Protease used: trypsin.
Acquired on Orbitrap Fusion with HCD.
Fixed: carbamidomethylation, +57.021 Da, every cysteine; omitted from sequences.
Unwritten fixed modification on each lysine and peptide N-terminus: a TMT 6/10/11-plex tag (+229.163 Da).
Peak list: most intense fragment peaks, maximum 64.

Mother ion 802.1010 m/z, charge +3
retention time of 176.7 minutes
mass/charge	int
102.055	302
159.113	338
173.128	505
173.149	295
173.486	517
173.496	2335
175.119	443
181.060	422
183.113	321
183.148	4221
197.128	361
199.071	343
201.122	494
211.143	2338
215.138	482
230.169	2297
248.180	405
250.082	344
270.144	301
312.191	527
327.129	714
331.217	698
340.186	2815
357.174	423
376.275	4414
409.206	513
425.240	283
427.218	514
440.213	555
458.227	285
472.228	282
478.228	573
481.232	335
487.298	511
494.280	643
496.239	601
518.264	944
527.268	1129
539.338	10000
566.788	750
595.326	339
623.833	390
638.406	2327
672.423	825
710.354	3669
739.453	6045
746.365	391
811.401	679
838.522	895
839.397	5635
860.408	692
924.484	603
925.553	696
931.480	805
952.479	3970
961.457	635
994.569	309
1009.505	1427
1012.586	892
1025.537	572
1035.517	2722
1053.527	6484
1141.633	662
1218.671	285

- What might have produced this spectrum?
  TYTDELTPIESSVTVYK
Estimated confidence: 99%
Other possibilities: n/a

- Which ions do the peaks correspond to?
  376.275 y(1) +K, 539.338 y(2) +Y, 638.406 y(3) +V, 739.453 y(4) +T, 838.522 y(5) +V, 925.553 y(6) +S, 1012.586 y(7) +S, 1141.633 y(8) +E, 331.217 b(1) +T, 494.280 b(2) +Y, 595.326 b(3) +T, 710.354 b(4) +D, 839.397 b(5) +E, 952.479 b(6) +L, 1053.527 b(7) +T, 994.569 y(7)-18, 1035.517 b(7)-18, 811.401 a(5), 924.484 a(6), 1025.537 a(7), 173.128 int(VT-28), 183.113 int(VT-18), 183.148 int(PI-28), 197.128 int(LT-18), 201.122 int(VT), 211.143 int(PI), 215.138 int(LT), 312.191 int(LTP), 340.186 int(PIE), 427.218 int(PIES), 102.055 imm E, 230.169 cleaved tag

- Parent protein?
  NADH dehydrogenase [ubiquinone] iron-sulfur protein 3, mitochondrial (A0A8D0PQH6), residues 152 to 168; the same sequence is also encoded elsewhere (other genes: 2).

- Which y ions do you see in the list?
  y1, y2, y3, y4, y5, y6, y7 and y8.